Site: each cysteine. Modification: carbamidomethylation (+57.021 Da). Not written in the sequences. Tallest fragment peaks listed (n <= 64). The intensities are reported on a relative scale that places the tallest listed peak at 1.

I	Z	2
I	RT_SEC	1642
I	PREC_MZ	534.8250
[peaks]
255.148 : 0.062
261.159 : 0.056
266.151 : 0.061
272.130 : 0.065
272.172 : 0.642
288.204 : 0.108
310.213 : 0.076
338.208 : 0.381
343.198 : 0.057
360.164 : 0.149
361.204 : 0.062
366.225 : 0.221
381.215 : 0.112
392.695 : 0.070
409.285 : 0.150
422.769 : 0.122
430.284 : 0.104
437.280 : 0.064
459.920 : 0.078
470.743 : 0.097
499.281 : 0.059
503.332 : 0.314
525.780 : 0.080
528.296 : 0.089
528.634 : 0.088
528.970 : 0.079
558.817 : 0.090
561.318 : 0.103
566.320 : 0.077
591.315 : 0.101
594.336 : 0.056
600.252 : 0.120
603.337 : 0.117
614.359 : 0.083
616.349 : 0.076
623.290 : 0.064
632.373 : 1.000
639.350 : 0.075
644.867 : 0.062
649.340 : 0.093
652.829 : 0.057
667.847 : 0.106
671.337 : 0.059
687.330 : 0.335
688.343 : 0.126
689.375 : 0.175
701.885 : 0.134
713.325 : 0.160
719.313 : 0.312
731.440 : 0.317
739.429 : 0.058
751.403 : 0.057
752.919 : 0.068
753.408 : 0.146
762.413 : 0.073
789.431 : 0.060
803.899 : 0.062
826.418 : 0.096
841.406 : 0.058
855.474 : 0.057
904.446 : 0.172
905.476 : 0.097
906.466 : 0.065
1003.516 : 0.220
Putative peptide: [Gln->pyro-Glu]-QLLVESLRK (almost certain)
Molecular formula: C48H85N13O14 | Explained intensity: 33% | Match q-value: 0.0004 | Protein match: DNA-binding regulatory protein (MXAN_1709, Q1DBL3) | Position in protein: 202-210 | Order not shown by the fragments: Q1-L2, S6-K9
Interpreted peaks:
310.213,a3
338.208,b3
366.225,y6^2+
409.285,a4
422.769,y7^2+
437.280,b4
503.332,y4
566.320,b5
614.359,y5-18
632.373,y5
731.440,y6

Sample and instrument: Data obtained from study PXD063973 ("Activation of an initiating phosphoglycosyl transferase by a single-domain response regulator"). Derived from Myxococcus xanthus DK 1622. Recorded for this sample: strain: DK1622 background; material: cells. Digestion protease: trypsin. Spectra from Orbitrap Exploris 480, fragmentation method HCD.